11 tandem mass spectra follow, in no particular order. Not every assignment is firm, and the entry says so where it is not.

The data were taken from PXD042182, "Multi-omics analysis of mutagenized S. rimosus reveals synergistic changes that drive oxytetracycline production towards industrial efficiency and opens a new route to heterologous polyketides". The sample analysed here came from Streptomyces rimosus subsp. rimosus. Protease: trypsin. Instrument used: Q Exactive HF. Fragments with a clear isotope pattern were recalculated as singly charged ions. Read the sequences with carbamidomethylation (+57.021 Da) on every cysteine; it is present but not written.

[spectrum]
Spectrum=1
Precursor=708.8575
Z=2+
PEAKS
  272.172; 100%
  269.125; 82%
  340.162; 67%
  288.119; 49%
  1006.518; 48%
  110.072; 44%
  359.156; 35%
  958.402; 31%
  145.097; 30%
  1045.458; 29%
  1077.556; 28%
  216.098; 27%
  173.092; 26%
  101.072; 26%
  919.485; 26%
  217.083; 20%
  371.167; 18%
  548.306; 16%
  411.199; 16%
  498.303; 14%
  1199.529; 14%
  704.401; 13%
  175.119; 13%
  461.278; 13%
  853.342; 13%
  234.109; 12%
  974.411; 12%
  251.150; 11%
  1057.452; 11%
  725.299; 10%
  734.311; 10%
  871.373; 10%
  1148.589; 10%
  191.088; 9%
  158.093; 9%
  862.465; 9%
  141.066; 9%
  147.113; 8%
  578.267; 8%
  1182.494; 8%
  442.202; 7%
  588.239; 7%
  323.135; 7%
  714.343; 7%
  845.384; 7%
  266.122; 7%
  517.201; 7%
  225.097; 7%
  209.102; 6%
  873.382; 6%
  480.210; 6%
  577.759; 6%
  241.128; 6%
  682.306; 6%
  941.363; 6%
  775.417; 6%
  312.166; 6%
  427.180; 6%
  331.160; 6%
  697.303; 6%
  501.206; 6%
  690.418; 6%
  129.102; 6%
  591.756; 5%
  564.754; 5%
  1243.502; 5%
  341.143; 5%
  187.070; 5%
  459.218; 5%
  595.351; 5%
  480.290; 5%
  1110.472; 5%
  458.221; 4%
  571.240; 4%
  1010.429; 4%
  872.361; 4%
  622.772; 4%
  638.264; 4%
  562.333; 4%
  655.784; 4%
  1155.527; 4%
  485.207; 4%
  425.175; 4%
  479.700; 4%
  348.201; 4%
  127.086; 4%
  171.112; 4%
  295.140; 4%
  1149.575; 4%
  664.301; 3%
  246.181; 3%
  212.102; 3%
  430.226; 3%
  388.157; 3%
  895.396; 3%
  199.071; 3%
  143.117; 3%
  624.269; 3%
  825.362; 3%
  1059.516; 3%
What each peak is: y_1 +K (147.113) | y_2 +V (246.181) | y_5 +SSQ (548.306) | y_7 +GV (704.401) | y_9 +SA (862.465) | y_10 +G (919.485) | y_11 +S (1006.518) | y_12 +A (1077.556) | y_13 +A (1148.589) | b_2 +[+26.0157]-GG (141.066) | b_3 +Q (269.125) | b_4 +A (340.162) | b_5 +A (411.199) | y_1-H2O (129.102) | b_4-NH3 (323.135) | b_8-H2O (624.269) | a_3 (241.128) | a_4 (312.166) | internal ASG (216.098) | internal GVSS (331.160) | immonium Q (101.072)
Top hit: [+26.0157]-GGQAASGSAGVSSQVK
Assignment confidence: highly likely, 90%

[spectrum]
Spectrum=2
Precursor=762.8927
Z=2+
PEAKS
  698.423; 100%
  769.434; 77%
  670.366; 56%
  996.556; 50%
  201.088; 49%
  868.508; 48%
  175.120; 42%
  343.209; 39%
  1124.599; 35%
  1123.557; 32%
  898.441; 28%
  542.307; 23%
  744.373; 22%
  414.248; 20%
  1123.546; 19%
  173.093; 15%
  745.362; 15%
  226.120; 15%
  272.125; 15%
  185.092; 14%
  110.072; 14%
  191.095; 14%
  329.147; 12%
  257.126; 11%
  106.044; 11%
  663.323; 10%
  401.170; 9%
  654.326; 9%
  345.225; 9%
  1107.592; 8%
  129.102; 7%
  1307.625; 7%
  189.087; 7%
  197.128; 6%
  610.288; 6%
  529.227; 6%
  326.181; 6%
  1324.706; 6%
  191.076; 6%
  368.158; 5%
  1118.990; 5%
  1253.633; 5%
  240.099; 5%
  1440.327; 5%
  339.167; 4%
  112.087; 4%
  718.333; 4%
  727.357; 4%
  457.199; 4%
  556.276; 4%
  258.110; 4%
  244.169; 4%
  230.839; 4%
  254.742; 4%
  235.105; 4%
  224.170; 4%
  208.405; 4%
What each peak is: y_1 +R (175.120) | y_3 +PA (343.209) | y_4 +A (414.248) | y_5 +Q (542.307) | y_6 +Q (670.366) | y_7 +V (769.434) | y_8 +V (868.508) | y_9 +Q (996.556) | y_12 +AEQ (1324.706) | b_2 +AE (201.088) | b_3 +A (272.125) | b_4 +E (401.170) | b_5 +Q (529.227) | y_3-NH3 (326.181) | y_10-NH3 (1107.592) | a_2 (173.093) | internal EQ-H2O (240.099) | internal QQ (257.126) | internal EQ (258.110) | internal AEQ (329.147) | immonium R-NH3 (112.087)
Top hit: AEAEQQVVQQAPAR
Assignment confidence: almost certain, 99%

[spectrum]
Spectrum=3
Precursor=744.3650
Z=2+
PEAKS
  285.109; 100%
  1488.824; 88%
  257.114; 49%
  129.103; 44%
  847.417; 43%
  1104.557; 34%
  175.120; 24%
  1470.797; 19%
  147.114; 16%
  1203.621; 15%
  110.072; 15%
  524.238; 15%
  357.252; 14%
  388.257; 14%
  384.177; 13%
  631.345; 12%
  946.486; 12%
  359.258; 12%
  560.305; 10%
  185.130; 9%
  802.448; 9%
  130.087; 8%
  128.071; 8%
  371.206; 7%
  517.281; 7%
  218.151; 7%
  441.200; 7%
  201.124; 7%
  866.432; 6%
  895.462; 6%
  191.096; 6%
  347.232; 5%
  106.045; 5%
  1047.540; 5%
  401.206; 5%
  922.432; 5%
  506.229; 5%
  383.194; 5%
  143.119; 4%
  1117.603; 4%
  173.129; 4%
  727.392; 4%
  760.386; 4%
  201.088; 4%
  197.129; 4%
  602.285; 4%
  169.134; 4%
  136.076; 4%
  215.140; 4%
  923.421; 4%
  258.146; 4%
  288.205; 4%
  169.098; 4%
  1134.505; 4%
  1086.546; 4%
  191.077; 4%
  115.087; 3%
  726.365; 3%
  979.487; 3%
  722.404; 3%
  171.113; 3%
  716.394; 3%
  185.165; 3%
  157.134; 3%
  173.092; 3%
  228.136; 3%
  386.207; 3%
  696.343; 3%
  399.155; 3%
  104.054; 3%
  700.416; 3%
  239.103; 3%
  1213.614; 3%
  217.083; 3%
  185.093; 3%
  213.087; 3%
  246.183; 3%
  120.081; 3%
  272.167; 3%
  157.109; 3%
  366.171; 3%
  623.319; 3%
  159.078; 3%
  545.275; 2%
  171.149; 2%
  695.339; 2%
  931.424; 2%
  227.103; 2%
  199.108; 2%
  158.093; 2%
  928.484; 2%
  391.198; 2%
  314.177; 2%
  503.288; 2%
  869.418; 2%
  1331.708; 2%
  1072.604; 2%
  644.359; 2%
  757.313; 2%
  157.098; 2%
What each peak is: y_1 +K (147.114) | y_2 +A (218.151) | y_4 +GI (388.257) | y_5 +D (503.288) | y_6 +G (560.305) | y_7 +A (631.345) | y_8 +E (760.386) | y_9 +S (847.417) | y_10 +V (946.486) | y_11 +T (1047.540) | y_12 +G (1104.557) | y_13 +V (1203.621) | b_2 +[+26.0157]-EE (285.109) | b_3 +V (384.177) | b_4 +G (441.200) | y_1-H2O (129.103) | y_1-NH3 (130.087) | y_2-NH3 (201.124) | y_10-H2O (928.484) | y_12-H2O (1086.546) | b_3-H2O (366.171) | b_5-H2O (524.238) | a_1 (128.071) | a_2 (257.114) | internal GI-CO (143.119) | internal VG (157.098) | internal IA-CO (157.134) | internal GT (159.078) | internal GI (171.113) | internal EA-CO (173.092) | internal IA (185.130) | internal EA (201.088) | internal SE (217.083) | internal VGT (258.146)
Top hit: [+26.0157]-EEVGTVSEAGDGIAK
Assignment confidence: highly likely, 90%

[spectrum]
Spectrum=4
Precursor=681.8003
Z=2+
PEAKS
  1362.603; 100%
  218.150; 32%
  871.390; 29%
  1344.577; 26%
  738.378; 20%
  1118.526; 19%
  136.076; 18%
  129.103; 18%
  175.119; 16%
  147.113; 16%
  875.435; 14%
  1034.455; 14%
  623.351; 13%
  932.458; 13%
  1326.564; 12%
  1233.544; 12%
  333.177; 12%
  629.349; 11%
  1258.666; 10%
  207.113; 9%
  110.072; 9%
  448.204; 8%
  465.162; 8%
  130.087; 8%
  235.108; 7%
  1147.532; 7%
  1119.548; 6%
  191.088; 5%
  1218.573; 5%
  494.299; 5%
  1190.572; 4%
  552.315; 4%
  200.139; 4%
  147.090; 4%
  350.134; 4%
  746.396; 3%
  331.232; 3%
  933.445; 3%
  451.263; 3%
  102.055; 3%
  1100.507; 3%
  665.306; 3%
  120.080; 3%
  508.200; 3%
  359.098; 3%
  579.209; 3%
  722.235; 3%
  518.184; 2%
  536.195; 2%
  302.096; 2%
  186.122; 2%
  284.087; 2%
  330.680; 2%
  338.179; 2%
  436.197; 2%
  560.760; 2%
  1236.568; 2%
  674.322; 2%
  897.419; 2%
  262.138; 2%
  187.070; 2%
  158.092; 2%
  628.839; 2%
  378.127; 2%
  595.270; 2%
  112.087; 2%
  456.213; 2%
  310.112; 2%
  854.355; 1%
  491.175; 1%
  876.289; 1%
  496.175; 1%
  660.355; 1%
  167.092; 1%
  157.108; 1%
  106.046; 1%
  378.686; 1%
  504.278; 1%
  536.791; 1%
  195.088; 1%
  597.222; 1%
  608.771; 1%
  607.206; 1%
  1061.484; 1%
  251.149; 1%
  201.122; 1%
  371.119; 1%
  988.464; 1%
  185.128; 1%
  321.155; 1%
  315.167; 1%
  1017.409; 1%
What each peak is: y_1 +R (175.119) | y_2 +Y (338.179) | y_3 +L (451.263) | y_4 +T (552.315) | y_5 +A (623.351) | y_6 +D (738.378) | y_7 +H (875.435) | y_8 +G (932.458) | y_9 +E (1061.484) | y_10 +G (1118.526) | y_11 +N[+0.9840] (1233.544) | b_3 +EN[+0.9840]G (302.096) | y_1-H2O (157.108) | y_1-NH3 (158.092) | y_2-NH3 (321.155) | y_10-H2O (1100.507) | y_11-NH3^2 (608.771) | b_3-H2O (284.087) | b_6-H2O (607.206) | b_7-H2O (722.235) | a_1 (102.055) | internal GHD (310.112) | immonium H (110.072) | immonium R-NH3 (112.087) | immonium Y (136.076)
Top hit: EN[+0.9840]GEGHDATLYR
Assignment confidence: almost certain, 99%

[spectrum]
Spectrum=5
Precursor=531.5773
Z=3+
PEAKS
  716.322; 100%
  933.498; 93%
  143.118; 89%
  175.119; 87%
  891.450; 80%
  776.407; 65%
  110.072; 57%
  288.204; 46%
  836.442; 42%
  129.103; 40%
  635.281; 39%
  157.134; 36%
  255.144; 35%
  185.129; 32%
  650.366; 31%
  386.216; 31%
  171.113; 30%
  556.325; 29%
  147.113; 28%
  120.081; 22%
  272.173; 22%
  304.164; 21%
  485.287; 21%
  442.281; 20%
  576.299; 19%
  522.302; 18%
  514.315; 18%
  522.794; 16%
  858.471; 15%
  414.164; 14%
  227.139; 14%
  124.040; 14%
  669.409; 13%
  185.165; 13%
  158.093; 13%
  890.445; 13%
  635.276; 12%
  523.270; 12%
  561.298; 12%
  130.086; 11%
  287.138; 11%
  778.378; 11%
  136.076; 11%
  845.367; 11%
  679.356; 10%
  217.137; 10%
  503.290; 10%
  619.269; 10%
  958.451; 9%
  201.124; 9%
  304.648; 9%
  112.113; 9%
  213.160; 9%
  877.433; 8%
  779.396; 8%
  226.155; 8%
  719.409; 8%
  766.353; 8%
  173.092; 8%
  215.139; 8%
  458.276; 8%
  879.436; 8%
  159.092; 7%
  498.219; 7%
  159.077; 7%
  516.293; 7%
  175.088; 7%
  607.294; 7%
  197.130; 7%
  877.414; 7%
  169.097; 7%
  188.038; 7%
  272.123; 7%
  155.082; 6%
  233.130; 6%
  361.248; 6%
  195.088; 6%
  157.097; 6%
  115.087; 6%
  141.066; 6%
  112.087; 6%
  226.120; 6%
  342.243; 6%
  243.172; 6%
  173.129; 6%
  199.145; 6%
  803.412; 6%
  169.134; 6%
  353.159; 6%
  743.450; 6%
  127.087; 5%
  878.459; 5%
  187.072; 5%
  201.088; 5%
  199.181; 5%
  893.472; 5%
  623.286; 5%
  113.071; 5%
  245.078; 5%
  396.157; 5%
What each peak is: y_1 +R (175.119) | y_2 +E (304.164) | y_5 +GEE (619.269) | y_6 +P (716.322) | y_7 +E (845.367) | y_8 +L (958.451) | b_5 (498.219) | b_6 +H (635.276) | b_8 +LE (877.414) | y_1-NH3 (158.093) | y_2-NH3 (287.138) | a_1 (112.113) | a_2 (227.139) | immonium H (110.072) | immonium R-NH3 (112.087)
Top hit: [+26.0157]-IDADGHLEPGEEER
Assignment confidence: highly likely, 85%

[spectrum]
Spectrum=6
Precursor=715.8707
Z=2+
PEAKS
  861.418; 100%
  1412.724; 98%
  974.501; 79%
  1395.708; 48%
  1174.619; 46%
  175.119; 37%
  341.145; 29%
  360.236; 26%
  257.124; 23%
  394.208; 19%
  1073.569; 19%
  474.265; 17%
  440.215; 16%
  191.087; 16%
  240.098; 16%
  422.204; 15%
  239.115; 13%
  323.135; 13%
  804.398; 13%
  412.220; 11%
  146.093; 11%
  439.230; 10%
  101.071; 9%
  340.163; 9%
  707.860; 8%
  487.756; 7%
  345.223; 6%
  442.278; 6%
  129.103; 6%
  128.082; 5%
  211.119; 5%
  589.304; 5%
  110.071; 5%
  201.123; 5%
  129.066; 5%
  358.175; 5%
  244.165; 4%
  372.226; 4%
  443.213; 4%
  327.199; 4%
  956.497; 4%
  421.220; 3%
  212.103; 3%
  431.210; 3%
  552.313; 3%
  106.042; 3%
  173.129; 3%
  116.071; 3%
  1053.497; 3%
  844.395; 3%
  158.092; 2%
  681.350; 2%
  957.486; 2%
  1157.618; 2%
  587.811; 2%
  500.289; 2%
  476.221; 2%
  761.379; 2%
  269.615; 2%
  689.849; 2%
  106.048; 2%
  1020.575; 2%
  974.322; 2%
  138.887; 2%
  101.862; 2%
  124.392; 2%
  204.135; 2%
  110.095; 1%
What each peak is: y_1 +R (175.119) | y_3 +GK (360.236) | y_5 +NN[+0.9840] (589.304) | y_7 +SQ (804.398) | y_8 +G (861.418) | y_8^2 (431.210) | y_9 +L (974.501) | y_9^2 (487.756) | y_10 +V (1073.569) | y_11 +T (1174.619) | y_11^2 (587.811) | b_2 +QQ (257.124) | b_3 +T (358.175) | y_1-NH3 (158.092) | y_8-NH3 (844.395) | y_8-H2O^2 (422.204) | y_9-NH3 (957.486) | b_2-H2O (239.115) | b_2-NH3 (240.098) | b_3-H2O (340.163) | b_3-NH3 (341.145) | b_4-H2O (439.230) | b_4-NH3 (440.215) | b_5-H2O (552.313) | b_10-H2O (1053.497) | a_1 (101.071) | internal TV-CO (173.129) | internal TV (201.123)
Top hit: QQTVLGSQNN[+0.9840]GKR
Assignment confidence: highly likely, 95%

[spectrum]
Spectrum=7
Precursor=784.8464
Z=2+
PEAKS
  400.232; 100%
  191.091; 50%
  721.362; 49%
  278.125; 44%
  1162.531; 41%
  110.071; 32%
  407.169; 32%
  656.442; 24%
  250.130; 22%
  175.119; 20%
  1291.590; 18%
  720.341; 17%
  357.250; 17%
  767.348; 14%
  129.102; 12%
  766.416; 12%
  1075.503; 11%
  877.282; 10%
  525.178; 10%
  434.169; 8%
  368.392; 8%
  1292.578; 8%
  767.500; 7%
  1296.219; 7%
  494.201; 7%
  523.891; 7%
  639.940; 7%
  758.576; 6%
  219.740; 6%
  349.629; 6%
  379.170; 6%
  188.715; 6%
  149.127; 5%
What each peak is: y_1 +R (175.119) | y_3 +PQ (400.232) | y_10 (1075.503) | y_11 +S (1162.531) | y_12 +E (1291.590) | b_3 +[+26.0157]-GGH (278.125) | b_4 +E (407.169) | b_5 +S (494.201) | a_3 (250.130) | immonium H (110.071)
Top hit: [+26.0157]-GGHESGGNFANDPQR
Assignment confidence: less likely, 35%

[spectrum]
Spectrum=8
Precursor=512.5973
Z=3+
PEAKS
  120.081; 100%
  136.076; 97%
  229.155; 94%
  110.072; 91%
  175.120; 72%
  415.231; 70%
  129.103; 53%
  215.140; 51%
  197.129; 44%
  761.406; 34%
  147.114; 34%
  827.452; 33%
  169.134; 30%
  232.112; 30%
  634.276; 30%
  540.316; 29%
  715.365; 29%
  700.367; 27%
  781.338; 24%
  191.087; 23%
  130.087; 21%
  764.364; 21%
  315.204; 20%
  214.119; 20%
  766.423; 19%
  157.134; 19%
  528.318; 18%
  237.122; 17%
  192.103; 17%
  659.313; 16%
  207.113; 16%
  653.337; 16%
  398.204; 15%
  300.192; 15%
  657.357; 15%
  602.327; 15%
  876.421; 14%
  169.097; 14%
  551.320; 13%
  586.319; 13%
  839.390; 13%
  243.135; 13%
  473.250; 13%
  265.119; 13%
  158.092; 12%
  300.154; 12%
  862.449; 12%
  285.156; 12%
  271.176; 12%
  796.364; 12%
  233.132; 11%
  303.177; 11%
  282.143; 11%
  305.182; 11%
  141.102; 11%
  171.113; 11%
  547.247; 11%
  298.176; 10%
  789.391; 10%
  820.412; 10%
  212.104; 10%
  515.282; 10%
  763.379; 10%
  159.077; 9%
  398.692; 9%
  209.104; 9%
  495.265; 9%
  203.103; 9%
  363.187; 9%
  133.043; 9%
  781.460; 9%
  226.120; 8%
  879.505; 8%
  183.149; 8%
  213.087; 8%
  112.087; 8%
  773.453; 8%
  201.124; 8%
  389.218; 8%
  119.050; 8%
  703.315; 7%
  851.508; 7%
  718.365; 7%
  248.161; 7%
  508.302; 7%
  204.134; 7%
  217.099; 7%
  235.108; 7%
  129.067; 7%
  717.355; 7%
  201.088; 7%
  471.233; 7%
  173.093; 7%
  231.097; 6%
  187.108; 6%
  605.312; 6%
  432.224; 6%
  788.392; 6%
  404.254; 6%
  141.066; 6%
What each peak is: y_1 +K (147.114) | y_2 +G (204.134) | y_4 +PN (415.231) | y_5 +L (528.318) | y_6 +E (657.357) | y_7 +Y (820.412) | b_5 (515.282) | b_6 +A (586.319) | b_7 +E (715.365) | y_1-H2O (129.103) | y_1-NH3 (130.087) | y_2-NH3 (187.108) | y_4-NH3 (398.204) | immonium Y (136.076)
Top hit: KVGETAEYELPNGK at M+1
Assignment confidence: almost certain, 99%

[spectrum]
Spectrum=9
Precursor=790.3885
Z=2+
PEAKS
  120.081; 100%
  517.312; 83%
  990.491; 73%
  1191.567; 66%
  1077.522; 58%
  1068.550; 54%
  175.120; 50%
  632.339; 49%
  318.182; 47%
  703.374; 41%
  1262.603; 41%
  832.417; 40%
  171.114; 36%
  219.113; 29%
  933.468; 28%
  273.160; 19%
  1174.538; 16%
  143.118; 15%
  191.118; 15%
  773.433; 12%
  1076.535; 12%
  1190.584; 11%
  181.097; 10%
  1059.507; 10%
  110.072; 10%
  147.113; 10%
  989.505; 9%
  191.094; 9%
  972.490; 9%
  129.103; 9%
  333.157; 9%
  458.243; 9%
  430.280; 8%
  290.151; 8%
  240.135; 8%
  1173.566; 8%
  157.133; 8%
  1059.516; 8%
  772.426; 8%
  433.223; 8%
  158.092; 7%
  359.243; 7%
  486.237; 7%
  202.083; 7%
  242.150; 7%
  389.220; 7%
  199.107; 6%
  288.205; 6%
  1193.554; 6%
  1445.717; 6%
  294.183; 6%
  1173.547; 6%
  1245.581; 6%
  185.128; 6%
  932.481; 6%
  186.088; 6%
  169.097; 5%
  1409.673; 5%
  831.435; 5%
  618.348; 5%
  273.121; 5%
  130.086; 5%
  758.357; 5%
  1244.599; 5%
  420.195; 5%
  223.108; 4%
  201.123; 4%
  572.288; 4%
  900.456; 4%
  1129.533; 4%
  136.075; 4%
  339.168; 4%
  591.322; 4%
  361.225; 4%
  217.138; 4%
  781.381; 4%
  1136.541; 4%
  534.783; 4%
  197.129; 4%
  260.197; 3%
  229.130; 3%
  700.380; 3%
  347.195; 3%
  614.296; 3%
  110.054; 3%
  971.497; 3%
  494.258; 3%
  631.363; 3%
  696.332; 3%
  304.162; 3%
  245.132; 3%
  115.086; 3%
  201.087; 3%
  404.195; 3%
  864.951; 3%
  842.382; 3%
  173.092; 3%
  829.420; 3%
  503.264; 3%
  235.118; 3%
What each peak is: y_1 +R (175.120) | y_2 +I (288.205) | y_3 +A (359.243) | y_4 +A (430.280) | y_5 +S (517.312) | y_6 +N[+0.9840] (632.339) | y_7 +A (703.374) | y_8 +E (832.417) | y_9 +T (933.468) | y_10 +G (990.491) | y_11 +S (1077.522) | y_12 +N (1191.567) | y_13 +A (1262.603) | y_14 +F (1409.673) | b_2 +VA (171.114) | b_3 +F (318.182) | b_4 +A (389.220) | b_5 +N (503.264) | y_1-NH3 (158.092) | y_11-H2O (1059.507) | y_12-H2O (1173.547) | y_12-NH3 (1174.538) | y_13-H2O (1244.599) | y_13-NH3 (1245.581) | y_14-H2O^2 (696.332) | b_5-NH3 (486.237) | b_6-H2O (572.288) | a_2 (143.118) | a_4 (361.225) | precursor-H2O^2 (781.381) | internal AI-CO (157.133) | internal EA-CO (173.092) | internal AI (185.128) | internal AN (186.088) | internal AF-CO (191.118) | internal EA (201.087) | internal NS (202.083) | internal AF (219.113) | internal ANS (273.121) | internal AFA (290.151) | internal FAN (333.157) | internal AFAN (404.195) | immonium F (120.081)
Top hit: VAFANSGTEAN[+0.9840]SAAIR
Assignment confidence: almost certain, 99%

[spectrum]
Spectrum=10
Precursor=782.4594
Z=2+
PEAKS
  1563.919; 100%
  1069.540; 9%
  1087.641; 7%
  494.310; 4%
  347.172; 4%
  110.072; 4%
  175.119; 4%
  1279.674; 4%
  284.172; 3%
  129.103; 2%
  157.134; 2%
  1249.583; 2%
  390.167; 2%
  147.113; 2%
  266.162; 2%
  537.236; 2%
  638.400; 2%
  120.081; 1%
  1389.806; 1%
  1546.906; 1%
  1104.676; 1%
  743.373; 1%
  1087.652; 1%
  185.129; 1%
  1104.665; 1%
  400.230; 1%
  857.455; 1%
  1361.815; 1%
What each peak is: y_1 +R (175.119) | y_6 (638.400) | y_10 (1104.665) | b_3 +FAQ (347.172) | b_13 (1389.806) | y_10-NH3 (1087.641) | a_13 (1361.815) | precursor (1563.919) | immonium F (120.081)
Top hit: FAQIPVNRPVAPVR
Assignment confidence: highly likely, 90%

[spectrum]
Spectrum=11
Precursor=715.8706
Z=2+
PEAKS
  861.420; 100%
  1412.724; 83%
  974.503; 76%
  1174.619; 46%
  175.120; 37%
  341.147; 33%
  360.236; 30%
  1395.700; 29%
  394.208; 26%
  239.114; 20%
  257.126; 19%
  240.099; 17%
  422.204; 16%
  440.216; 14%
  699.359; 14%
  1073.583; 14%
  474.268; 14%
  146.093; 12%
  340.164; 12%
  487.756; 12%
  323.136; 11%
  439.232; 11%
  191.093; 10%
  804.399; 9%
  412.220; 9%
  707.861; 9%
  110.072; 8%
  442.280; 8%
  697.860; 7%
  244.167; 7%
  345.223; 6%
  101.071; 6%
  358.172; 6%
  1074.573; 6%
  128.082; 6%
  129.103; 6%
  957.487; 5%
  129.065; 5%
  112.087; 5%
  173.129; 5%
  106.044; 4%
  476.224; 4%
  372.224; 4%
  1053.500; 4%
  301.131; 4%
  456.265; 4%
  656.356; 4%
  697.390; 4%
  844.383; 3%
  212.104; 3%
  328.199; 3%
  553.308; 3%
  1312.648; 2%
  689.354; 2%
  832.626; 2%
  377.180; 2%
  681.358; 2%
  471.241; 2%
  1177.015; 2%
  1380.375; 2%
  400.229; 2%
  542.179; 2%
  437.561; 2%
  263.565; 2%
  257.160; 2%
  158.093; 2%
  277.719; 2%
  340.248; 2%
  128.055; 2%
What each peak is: y_1 +R (175.120) | y_3 +GK (360.236) | y_7 (804.399) | y_8 +G (861.420) | y_9 +L (974.503) | y_9^2 (487.756) | y_10 +V (1073.583) | y_11 +T (1174.619) | b_2 +QQ (257.126) | b_3 +T (358.172) | y_1-NH3 (158.093) | y_8-H2O^2 (422.204) | b_2-H2O (239.114) | b_2-NH3 (240.099) | b_3-H2O (340.164) | b_3-NH3 (341.147) | b_4-H2O (439.232) | b_4-NH3 (440.216) | b_10-H2O (1053.500) | a_1 (101.071) | immonium R-NH3 (112.087)
Top hit: QQTVLGSQNN[+0.9840]GKR
Assignment confidence: highly likely, 95%